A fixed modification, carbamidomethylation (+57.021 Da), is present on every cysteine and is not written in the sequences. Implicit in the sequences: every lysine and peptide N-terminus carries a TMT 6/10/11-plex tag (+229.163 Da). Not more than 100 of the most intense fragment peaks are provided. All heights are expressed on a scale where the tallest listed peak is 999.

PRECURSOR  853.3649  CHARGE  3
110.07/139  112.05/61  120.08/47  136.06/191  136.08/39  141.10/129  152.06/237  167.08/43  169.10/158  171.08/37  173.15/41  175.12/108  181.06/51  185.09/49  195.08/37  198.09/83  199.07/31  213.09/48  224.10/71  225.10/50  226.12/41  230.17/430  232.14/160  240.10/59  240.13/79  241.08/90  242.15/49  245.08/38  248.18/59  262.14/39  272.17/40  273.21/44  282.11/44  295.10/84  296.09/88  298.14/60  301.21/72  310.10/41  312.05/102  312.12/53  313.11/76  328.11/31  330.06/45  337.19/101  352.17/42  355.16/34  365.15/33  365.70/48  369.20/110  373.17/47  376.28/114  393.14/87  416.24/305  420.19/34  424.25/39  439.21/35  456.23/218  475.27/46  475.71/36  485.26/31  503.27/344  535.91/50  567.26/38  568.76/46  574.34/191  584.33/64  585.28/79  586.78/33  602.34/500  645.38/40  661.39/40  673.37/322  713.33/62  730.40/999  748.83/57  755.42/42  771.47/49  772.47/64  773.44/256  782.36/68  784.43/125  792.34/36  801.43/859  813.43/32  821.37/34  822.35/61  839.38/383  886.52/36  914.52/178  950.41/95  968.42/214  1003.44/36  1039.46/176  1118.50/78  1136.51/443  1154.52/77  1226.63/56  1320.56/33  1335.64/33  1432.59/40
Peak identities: 175.12 y1 +R, 232.14 y2 +G, 369.20 y3 +H, 456.23 y4 +S, 585.28 y5 +E, 713.33 y6 +Q, 301.21 b1 +A, 416.24 b2 +D, 503.27 b3 +S, 602.34 b4 +V, 673.37 b5 +A, 730.40 b6 +G, 801.43 b7 +A, 914.52 b8 +I, 352.17 y3-NH3, 439.21 y4-NH3, 567.26 y5-H2O, 782.36 y7-H3PO4, 839.38 y8-H3PO4, 420.19 y8-H3PO4^2+, 968.42 y9-H3PO4, 1039.46 y10-H3PO4, 1136.51 y11-H3PO4, 568.76 y11-H3PO4^2+, 485.26 b3-H2O, 584.33 b4-H2O, 1226.63 b11-H3PO4, 273.21 a1, 475.27 a3, 574.34 a4, 645.38 a5, 773.44 a7, 886.52 a8, 141.10 internal PA-CO, 169.10 internal PA, 185.09 internal DP-CO, 213.09 internal DP, 225.10 internal SH, 242.15 internal IQ, 298.14 internal PAE, 355.16 internal PAEG, 373.17 internal DSVA, 110.07 imm. H, 230.17 cleaved tag
Candidate: ADSVAGAIQS[Phospho]DPAEGS[Phospho]QESHGR 0.99
Theoretical neutral mass: 2557.0686 Da
Error: +1.7 ppm
Matched intensity: 69%
Source protein: Receptor-type tyrosine-protein phosphatase N2 (Ptprn2, P80560)
Taxon: Mus musculus
Observed mass: 2557.073 Da
Residues whose order the peaks leave open: Q9-S16

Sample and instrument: Species sampled: Mus musculus. Sample details: strain: C57BL/6J; material: pancreatic islets.